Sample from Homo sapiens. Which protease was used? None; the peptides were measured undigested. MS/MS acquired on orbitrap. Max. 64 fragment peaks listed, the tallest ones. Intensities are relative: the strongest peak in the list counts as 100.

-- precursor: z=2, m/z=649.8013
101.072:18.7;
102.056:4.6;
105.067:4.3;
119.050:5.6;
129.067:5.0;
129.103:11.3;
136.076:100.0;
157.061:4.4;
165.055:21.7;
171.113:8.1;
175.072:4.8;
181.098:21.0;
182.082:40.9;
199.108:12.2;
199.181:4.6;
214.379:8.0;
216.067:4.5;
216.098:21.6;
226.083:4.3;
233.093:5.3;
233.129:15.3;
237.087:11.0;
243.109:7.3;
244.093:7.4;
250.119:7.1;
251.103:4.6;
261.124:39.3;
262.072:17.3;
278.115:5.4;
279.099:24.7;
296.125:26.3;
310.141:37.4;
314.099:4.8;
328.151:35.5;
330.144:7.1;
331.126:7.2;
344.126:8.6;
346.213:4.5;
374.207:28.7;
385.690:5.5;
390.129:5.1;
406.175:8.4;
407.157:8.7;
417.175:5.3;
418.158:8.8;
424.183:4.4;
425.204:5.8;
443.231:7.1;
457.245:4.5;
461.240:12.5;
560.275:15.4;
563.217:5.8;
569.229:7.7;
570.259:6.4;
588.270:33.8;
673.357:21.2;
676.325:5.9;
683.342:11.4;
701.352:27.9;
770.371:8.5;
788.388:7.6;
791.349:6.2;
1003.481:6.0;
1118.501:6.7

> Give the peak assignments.
| m/z | ion |
|---|---|
| 182.082 | y1 |
| 296.125 | y2 |
| 424.183 | y3 |
| 199.108 | b2 |
| 328.151 | b3 |
| 425.204 | b4 |
| 588.270 | b5 |
| 701.352 | b6 |
| 788.388 | b7 |
| 1003.481 | b9 |
| 278.115 | y2-H2O |
| 279.099 | y2-NH3 |
| 406.175 | y3-H2O |
| 407.157 | y3-NH3 |
| 181.098 | b2-H2O |
| 310.141 | b3-H2O |
| 570.259 | b5-H2O |
| 683.342 | b6-H2O |
| 770.371 | b7-H2O |
| 171.113 | a2 |
| 560.275 | a5 |
| 673.357 | a6 |
| 157.061 | int SS-H2O |
| 175.072 | int SS |
| 216.098 | int SQ |
| 233.129 | int PY-CO |
| 243.109 | int QN |
| 261.124 | int PY |
| 330.144 | int SQN |
| 374.207 | int PYL |
| 417.175 | int SSQN |
| 461.240 | int PYLS |
| 101.072 | Imm-Q |
| 102.056 | Imm-E |
| 136.076 | Imm-Y |

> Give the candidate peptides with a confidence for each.
PTEPYLSSQNY
Chance of being right: 99%

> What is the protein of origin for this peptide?
Pre-mRNA-processing-splicing factor 8 (PRPF8, Q6P2Q9), residues 1758 to 1768.